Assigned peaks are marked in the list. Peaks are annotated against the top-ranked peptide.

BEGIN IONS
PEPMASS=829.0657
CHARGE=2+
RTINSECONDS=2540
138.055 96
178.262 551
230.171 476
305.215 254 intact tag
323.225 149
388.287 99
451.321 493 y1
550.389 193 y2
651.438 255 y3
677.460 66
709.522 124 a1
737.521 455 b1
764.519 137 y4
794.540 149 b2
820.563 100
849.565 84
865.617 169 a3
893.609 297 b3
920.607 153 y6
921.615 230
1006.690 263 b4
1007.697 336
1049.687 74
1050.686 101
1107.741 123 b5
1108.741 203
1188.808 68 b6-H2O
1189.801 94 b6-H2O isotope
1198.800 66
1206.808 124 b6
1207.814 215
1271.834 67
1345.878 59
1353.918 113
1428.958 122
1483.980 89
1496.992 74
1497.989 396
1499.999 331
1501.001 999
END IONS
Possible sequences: {"[TMTpro]-K[TMTpro]GVITVK[TMTpro]": "99%"}
Theoretical neutral mass: 1656.1120 Da; Precursor mass error: +2.9 ppm; Intensity explained: 40%; Bond coverage: 6 of 6; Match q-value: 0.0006; Species: Mus musculus; Precursor neutral mass: 1656.117 Da; Order not shown by the fragments: none

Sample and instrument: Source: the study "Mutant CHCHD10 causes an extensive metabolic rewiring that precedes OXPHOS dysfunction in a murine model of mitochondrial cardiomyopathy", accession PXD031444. Sample organism: Mus musculus. The sample: material: heart. Digestion was done with trypsin. The instrument in this experiment was Orbitrap Fusion Lumos; ions were fragmented by HCD.